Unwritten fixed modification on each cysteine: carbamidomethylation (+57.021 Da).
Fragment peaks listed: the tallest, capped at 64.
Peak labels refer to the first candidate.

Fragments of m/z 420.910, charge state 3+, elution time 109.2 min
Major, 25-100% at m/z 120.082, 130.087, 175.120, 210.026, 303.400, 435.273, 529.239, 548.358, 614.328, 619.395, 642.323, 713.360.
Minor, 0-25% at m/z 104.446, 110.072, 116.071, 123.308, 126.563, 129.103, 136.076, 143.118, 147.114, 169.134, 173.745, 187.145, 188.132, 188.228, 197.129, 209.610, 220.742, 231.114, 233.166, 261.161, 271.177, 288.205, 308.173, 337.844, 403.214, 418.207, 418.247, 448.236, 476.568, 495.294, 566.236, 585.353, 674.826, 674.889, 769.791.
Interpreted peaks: y1 (175.120), y2 (288.205), y3 (435.273), y4 (548.358), y5 (619.395), y8(2+) (495.294), b4 (529.239), b5 (642.323), b6 (713.360), y2-17 (271.177), y3-17 (418.247), a5 (614.328), int(IF-28) (233.166), int(IF) (261.161), immonium F (120.082)
Sequence: DREQLAIFLR
Confidence: 0.99
Next best: nothing close
PTMs: none
Elemental formula: C56H93N17O16
Intensity explained: 53%
Bonds covered: 7 of 9
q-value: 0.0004
Precursor neutral mass: 1259.708 Da

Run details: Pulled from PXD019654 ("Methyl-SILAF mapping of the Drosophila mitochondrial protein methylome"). Taxonomy: Drosophila melanogaster. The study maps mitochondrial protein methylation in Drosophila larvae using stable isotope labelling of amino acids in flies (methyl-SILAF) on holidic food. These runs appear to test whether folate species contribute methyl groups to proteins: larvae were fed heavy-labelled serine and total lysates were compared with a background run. Digestion enzyme: trypsin. Peptides were fragmented with HCD.